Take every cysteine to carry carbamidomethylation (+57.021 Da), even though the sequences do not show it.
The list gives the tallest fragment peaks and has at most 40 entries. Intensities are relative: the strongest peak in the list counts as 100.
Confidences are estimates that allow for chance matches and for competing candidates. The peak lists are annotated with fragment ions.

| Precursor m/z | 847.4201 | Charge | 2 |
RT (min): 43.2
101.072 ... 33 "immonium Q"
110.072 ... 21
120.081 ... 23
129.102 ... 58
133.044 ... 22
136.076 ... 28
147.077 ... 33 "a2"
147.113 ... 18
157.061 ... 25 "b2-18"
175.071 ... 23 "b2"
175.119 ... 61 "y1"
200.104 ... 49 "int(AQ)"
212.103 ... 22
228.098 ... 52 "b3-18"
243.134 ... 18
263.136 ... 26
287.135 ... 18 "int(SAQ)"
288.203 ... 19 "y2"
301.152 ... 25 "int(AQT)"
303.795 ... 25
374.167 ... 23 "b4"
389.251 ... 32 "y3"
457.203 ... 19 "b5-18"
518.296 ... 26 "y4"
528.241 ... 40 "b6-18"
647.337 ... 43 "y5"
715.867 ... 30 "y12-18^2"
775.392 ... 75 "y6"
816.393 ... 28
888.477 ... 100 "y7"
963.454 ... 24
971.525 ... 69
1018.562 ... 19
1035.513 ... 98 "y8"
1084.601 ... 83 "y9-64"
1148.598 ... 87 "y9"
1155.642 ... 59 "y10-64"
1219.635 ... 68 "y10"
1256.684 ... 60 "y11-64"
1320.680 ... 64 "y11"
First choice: SSAQTALM(ox)LQEETIR
Probability correct: 90%
PTMs: oxidation on M8
Chemical formula: C69H120N20O27S
Monoisotopic mass: 1692.8353 Da
Matched intensity: 76%
Backbone bonds with an ion: 12 of 14
Source protein: Rootletin-like isoform X1 (LOC116290534, A0A6P8HCS5)
Residues: 1634-1648

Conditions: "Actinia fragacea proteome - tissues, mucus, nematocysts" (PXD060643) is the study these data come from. The sample was taken from Actinia fragacea. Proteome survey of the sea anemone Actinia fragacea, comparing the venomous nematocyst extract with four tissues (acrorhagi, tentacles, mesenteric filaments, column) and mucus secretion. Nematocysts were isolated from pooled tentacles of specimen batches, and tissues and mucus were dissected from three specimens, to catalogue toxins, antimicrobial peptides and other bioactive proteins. Experimental condition: extract: SDT buffer protein extract, trypsin digest. Proteins were digested with trypsin. MS2 spectra: HCD, acquired on Q Exactive HF.